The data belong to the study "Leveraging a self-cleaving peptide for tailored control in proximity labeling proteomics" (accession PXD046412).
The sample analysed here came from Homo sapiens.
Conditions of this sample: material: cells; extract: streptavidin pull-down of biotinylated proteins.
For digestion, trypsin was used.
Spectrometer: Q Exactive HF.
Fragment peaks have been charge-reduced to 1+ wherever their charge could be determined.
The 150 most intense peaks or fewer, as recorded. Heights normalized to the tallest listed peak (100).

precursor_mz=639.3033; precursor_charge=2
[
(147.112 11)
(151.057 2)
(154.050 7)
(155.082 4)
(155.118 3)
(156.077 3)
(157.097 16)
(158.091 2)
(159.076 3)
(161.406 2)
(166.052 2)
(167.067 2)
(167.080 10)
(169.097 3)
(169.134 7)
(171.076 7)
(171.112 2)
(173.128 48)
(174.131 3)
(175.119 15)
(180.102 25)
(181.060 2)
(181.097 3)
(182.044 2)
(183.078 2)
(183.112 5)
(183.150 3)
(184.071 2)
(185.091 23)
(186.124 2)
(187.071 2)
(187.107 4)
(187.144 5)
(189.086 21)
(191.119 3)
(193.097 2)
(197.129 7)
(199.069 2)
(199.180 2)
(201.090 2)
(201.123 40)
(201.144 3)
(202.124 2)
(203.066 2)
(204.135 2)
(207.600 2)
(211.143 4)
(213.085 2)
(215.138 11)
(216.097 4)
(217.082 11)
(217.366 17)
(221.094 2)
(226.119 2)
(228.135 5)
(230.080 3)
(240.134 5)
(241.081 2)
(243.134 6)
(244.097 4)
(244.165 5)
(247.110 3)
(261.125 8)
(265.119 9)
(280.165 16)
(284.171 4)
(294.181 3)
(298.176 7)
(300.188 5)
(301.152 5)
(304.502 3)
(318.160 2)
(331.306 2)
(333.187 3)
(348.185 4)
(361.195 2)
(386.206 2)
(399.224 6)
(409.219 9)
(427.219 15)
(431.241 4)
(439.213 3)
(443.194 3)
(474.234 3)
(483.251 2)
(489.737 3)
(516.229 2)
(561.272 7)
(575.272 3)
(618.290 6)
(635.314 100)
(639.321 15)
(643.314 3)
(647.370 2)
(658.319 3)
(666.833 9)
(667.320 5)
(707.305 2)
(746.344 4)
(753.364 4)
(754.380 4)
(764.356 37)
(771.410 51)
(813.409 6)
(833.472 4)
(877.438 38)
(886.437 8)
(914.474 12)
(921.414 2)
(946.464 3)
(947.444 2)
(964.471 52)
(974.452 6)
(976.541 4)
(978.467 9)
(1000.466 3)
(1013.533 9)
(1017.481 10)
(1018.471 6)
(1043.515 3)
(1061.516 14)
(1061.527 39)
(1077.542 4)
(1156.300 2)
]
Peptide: SEPSLEPESFR - very high
Chemical formula: C55H84N14O21
Calculated monoisotopic mass: 1276.5935 Da
Error: -1.2 ppm
Cleavages seen: 7 of 10
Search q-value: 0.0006
Residues the ladder does not order: S1-E2, P7-E8, S9-F10
Fragment annotation:
175.119: y1
409.219: y3
635.314: y5
318.160: y5++
764.356: y6
877.438: y7
964.471: y8
1061.527: y9
217.082: b2
158.091: y1-NH3
618.290: y5-NH3
746.344: y6-H2O
946.464: y8-H2O
947.444: y8-NH3
1043.515: y9-H2O
199.069: b2-H2O
189.086: a2
280.165: internal-PSL-H2O
298.176: internal-PSL
427.219: internal-EPSL